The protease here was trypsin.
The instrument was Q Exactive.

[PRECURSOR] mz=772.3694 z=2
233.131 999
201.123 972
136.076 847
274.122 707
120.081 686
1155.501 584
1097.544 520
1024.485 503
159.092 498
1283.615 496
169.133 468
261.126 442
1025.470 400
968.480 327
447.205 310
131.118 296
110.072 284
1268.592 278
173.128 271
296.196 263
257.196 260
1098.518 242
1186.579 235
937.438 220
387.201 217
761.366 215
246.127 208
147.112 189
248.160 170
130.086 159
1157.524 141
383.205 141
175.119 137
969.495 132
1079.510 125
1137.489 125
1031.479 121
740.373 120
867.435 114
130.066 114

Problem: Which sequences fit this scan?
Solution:
  M[Oxidation]LWETTELEFTK	confident, 99%

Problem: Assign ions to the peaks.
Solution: 120.081 imm F; 130.086 y1-NH3; 147.112 y1; 159.092 imm W; 233.131 a2; 248.160 y2; 261.126 b2; 383.205 b3-CH4SO; 447.205 b3; 740.373 prec-CH4SO^2+; 867.435 y7; 968.480 y8; 1079.510 y9-H2O; 1097.544 y9; 1283.615 y10

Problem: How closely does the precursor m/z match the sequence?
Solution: The theoretical value, m/z 772.3711, yields a relative error of -2.2 ppm.